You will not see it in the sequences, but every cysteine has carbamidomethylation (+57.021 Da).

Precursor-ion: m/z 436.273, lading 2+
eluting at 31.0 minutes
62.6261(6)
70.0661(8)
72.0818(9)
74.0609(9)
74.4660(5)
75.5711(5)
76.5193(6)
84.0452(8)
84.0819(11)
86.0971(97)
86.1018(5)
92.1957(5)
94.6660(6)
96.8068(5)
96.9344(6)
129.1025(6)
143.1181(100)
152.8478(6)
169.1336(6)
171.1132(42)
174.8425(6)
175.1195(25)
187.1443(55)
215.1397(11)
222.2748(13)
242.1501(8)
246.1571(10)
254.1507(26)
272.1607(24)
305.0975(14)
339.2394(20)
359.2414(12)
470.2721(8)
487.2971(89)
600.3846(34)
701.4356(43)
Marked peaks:
ion	m/z
y1+ +R	175.12
y2+ +A	246.16
y3+ +L	359.24
y4+ +Q	487.30
y5+ +I	600.38
y6+ +T	701.44
b2+ +GL	171.11
b3+ +T	272.16
y4-NH3+	470.27
b3-H2O+	254.15
a2+	143.12
int LT-CO	187.14
int LT	215.14
int IQ	242.15
imm(T)	74.06
imm(Q-NH3)	84.05
imm(L/I)	86.10
Rank 1: GLTIQLAR [confident]
Molecular formula: C38H70N12O11; Share of listed intensity explained: 80%; Cleavages seen: 6 of 7; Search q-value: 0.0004; Protein: Uncharacterized protein (SMACR_05922, A0A8S9A0C2); Location: 980-987; Species: Sordaria macrospora; Measured neutral mass: 870.531 Da

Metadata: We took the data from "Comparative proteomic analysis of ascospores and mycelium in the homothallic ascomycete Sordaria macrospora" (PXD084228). The origin of the sample is Sordaria macrospora. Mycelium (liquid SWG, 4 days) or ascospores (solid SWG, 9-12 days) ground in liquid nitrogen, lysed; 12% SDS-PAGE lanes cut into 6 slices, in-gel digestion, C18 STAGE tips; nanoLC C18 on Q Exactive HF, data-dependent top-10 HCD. Conditions of this sample: genotype: wild type; medium: SWG medium. Digestion enzyme: trypsin. Spectra were recorded on Q Exactive HF using HCD fragmentation.